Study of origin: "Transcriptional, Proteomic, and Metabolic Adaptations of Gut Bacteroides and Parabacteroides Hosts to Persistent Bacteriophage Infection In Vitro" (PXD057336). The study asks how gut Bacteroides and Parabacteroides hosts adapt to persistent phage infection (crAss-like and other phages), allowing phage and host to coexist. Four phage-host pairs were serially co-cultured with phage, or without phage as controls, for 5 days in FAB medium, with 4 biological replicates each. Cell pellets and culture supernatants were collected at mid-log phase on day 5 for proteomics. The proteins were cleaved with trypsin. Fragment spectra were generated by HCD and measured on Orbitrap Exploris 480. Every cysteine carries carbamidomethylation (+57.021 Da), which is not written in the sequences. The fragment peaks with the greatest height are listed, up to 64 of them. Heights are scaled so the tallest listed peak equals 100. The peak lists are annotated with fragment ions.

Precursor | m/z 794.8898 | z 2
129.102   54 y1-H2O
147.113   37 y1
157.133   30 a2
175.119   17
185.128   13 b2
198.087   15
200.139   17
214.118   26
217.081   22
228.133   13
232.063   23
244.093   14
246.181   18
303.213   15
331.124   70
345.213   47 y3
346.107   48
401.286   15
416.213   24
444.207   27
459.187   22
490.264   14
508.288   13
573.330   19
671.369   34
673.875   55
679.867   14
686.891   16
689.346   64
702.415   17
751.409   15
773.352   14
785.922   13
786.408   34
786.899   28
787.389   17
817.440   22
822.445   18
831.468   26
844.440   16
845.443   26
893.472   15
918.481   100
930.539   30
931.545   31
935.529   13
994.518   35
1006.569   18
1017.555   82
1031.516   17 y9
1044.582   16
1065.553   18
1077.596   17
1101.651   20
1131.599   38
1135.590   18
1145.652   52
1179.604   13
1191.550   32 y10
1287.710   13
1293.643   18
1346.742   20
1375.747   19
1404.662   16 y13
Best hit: AIGGVCLNEGCIPTK (probable, 90%)
Modifications: only the fixed ones | Explained intensity: 15% | Bonds covered: 5 of 14 | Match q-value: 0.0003 | Observed mass: 1587.765 Da | Stretches of unproven order: A1-I2, G3-V5, L7-I12, P13-T14